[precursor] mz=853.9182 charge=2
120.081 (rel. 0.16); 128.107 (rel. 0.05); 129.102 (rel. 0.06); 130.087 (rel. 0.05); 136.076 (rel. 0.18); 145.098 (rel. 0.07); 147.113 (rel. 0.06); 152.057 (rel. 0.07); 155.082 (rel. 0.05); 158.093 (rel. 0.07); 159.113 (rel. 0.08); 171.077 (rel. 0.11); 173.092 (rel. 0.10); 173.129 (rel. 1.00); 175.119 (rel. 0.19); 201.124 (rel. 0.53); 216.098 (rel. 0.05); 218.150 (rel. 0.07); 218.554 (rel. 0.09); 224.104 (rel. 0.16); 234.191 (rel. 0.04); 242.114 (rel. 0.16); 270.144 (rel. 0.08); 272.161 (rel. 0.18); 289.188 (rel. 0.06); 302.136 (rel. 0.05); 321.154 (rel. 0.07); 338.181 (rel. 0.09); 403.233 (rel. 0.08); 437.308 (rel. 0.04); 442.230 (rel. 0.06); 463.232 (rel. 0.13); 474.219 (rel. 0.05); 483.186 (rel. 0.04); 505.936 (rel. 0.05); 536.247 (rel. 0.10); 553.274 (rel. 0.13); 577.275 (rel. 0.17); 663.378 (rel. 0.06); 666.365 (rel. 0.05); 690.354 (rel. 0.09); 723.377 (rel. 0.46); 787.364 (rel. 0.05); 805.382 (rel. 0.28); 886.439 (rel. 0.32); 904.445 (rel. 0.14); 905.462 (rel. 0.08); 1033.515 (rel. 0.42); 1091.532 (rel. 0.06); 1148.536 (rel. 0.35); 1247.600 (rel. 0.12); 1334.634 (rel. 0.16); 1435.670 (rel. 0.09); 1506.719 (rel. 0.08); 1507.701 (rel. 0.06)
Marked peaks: [(175.119, "y1 +R"), (338.181, "y2 +Y"), (553.274, "y4 +NT"), (666.365, "y5 +I"), (723.377, "y6 +G"), (886.439, "y7 +Y"), (1033.515, "y8 +F"), (1148.536, "y9 +D"), (1247.600, "y10 +V"), (1334.634, "y11 +S"), (1435.670, "y12 +T"), (1506.719, "y13 +A"), (201.124, "b2 +SI"), (272.161, "b3 +A"), (158.093, "y1-17"), (321.154, "y2-17"), (536.247, "y4-17"), (442.230, "b5-18"), (173.129, "a2"), (145.098, "int AT-28"), (155.082, "int AT-18"), (173.092, "int AT"), (216.098, "int NT"), (302.136, "int SVD"), (483.186, "int DFYG"), (120.081, "Imm-F"), (136.076, "Imm-Y")]
Top candidate: SIATSVDFYGINTYR
Probability correct: 90%
Mods: none; Chemical formula: C77H115N19O25; Monoisotopic mass: 1705.8312 Da; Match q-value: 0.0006; Neutral mass: 1705.822 Da; Stretches of unproven order: S1-I2, N12-T13

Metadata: Species in the dataset: Lodderomyces parapsilosis and Planoprotostelium fungivorum. Recorded for this sample: material: amoeba trophozoite cytoplasmic granules; medium: 2 mM phosphate buffer with Candida parapsilosis as food; extract: 2% acetic acid extract of membrane pellet, 10 kDa concentrated. Digestion was done with trypsin. The instrument used was Q Exactive HF.